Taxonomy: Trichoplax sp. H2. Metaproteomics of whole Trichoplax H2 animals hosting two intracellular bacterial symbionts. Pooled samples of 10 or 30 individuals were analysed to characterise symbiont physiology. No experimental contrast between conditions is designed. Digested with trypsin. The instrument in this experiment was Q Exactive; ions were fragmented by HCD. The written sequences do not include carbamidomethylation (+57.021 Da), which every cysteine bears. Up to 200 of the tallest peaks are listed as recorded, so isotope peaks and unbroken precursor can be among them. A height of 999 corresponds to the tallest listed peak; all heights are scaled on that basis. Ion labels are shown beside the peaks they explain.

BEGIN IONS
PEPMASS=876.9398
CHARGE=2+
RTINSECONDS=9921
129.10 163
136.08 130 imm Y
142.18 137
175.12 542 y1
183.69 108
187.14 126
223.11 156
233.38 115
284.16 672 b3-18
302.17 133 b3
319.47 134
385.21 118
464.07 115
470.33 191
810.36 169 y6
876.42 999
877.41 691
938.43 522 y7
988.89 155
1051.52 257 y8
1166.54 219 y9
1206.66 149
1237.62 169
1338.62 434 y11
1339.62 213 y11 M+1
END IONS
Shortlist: {"ISTLTADIQYQTNER": "99%"}
Calculated mass: 1751.8690 Da
Precursor error: -2.2 ppm
Share of listed intensity explained: 48%
Backbone bonds with an ion: 7 of 14